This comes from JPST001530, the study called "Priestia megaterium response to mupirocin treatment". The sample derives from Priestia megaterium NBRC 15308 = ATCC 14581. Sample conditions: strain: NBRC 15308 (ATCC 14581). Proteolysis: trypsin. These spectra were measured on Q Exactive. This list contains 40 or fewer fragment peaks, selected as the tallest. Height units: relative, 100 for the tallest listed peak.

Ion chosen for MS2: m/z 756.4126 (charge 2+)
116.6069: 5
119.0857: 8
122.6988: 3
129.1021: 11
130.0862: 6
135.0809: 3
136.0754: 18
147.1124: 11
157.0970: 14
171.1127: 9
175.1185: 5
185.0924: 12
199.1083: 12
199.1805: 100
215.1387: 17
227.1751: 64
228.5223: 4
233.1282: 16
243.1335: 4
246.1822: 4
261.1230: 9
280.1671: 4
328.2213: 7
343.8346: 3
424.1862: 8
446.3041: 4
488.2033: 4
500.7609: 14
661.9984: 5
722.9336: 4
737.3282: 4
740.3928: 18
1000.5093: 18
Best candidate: IITPSPYYMSLVK [0.99]
Molecular formula: C72H114N14O19S | Monoisotopic mass: 1510.8105 Da | Mass error: +0.1 ppm | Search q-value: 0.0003 | Protein match: Glycosyl transferases group 1 family protein (BG04_2217, A0A0B6ASB5) | Location: 130-142 | Organism: Priestia megaterium | Precursor neutral mass: 1510.811 Da | Residues the ladder does not order: P4-S5, P6-Y7, Y8-M9, S10-L11
Identified fragments: 199.18: a2+, 227.18: b2+, 1000.51: y8+, 136.08: imm. Y, 740.39: y6+, 215.14: int IT, 233.13: int PY-CO, 157.10: int PS-CO, 500.76: y8++, 199.11: int TP, 185.09: int PS, 147.11: y1+, 129.10: y1-H2O+, 261.12: int PY, 171.11: int TP-CO, 424.19: int PYY, 328.22: b3+, 130.09: y1-NH3+, 246.18: y2+, 446.30: y4+